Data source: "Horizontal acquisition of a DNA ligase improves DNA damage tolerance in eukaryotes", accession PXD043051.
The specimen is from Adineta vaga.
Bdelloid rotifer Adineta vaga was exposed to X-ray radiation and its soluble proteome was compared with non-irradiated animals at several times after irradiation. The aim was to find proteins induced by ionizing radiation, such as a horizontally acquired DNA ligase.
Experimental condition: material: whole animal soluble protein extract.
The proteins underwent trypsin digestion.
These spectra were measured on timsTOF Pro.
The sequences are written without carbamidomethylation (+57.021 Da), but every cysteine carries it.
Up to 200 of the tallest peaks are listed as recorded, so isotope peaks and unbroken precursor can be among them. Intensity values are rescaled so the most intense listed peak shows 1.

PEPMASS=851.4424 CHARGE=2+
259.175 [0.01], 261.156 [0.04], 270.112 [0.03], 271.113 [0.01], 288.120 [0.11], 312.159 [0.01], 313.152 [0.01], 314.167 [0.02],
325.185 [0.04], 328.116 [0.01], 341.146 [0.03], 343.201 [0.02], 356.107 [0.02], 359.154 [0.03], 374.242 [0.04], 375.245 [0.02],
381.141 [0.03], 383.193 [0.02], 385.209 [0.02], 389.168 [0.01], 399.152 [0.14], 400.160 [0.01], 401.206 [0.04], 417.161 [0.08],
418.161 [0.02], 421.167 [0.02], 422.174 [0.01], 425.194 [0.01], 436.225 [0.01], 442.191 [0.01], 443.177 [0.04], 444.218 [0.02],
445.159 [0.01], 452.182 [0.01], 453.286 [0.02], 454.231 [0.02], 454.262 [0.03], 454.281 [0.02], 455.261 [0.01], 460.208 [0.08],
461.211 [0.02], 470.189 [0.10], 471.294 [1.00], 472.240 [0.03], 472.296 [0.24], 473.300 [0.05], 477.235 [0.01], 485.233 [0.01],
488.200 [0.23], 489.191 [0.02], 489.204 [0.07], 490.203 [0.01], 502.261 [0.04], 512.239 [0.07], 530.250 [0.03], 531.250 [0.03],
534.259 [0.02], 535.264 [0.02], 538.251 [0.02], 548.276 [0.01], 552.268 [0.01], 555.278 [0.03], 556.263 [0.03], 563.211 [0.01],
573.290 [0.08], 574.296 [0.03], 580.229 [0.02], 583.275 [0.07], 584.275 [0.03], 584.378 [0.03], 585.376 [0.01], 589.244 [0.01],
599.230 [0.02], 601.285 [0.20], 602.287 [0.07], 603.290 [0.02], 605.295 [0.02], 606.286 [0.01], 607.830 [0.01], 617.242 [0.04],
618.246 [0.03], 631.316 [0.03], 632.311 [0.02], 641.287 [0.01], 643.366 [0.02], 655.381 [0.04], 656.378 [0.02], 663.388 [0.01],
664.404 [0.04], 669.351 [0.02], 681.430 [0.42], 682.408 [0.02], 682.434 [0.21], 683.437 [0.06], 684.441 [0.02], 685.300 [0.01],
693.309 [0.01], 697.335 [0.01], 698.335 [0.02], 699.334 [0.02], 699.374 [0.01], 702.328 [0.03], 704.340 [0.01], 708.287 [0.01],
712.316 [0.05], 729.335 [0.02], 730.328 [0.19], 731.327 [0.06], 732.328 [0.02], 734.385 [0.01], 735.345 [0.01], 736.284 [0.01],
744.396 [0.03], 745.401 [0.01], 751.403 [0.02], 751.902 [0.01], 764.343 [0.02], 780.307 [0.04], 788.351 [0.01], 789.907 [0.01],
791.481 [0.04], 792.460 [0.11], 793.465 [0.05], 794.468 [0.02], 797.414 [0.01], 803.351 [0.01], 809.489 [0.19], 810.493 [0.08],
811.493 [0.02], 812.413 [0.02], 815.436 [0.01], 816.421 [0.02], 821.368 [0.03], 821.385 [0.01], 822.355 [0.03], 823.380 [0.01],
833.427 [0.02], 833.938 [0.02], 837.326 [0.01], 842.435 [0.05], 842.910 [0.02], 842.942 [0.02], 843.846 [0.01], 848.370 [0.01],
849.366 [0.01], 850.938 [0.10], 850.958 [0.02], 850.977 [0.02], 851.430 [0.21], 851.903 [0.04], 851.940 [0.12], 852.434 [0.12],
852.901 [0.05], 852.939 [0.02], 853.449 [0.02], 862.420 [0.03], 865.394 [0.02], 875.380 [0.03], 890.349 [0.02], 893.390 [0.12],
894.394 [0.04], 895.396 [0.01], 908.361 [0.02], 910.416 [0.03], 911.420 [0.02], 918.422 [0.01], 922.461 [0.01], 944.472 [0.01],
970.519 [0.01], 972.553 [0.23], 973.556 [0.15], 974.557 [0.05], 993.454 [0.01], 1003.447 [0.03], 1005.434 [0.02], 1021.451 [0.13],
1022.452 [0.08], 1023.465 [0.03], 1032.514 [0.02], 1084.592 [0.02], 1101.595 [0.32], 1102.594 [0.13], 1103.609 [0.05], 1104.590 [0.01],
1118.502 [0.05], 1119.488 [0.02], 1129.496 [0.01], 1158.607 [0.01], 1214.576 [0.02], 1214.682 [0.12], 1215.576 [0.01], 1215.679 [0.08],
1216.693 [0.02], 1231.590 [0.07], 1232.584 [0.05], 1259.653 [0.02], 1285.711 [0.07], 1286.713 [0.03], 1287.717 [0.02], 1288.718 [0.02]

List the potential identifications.
AESEAIEYQPIPLNK (confident, 99%)

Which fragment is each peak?
471.294: y4, 681.430: y6, 1101.595: y9, 472.296: y4 iso1, 972.553: y8, 488.200: b5, 682.434: y6 iso1, 601.285: b6, 730.328: b7, 809.489: y7, 973.556: y8 iso1, 399.152: b4-H2O, 1021.451: b9, 1102.594: y9 iso1, 893.390: b8, 1214.682: y10, 288.120: b3, 792.460: y7-NH3, 470.189: b5-H2O, 1215.679: y10 iso1, 810.493: y7 iso1, 1022.452: b9 iso1, 573.290: a6, 417.161: b4, 460.208: a5, 602.287: b6 iso1, 583.275: b6-H2O, 1285.711: y11, 489.204: b5 iso1, 1231.590: b11, 683.437: y6 iso2, 731.327: b7 iso1, 842.435: precursor-H2O++, 974.557: y8 iso2, 712.316: b7-H2O, 793.465: y7-NH3 iso1, 473.300: y4 iso2, 1118.502: b10, 1232.584: b11 iso1, 894.394: b8 iso1, 374.242: y3, 401.206: int(SEAI), 664.404: y6-NH3, 261.156: y2, 1003.447: b9-H2O, 875.380: b8-H2O, 584.275: b6-H2O iso1, 574.296: a6 iso1, 584.378: y5, 1286.713: y11 iso1, 270.112: b3-H2O, 702.328: a7, 418.161: b4 iso1, 732.328: b7 iso2, 865.394: a8, 811.493: y7 iso2, 375.245: y3 iso1, 534.259: int(IEYQ), 603.290: b6 iso2, 751.403: y13++, 453.286: y4-H2O, 684.441: y6 iso3, 1288.718: y11 iso3, 461.211: a5 iso1, 643.366: y11++, 842.942: precursor-H2O++ iso1, 794.468: y7-NH3 iso2, 1287.717: y11 iso2, 993.454: a9, 699.374: y12-NH3++, 895.396: b8 iso2, 751.902: y13++ iso1, 477.235: int(AIEY), 585.376: y5 iso1, 389.168: a4

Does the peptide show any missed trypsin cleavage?
There are none.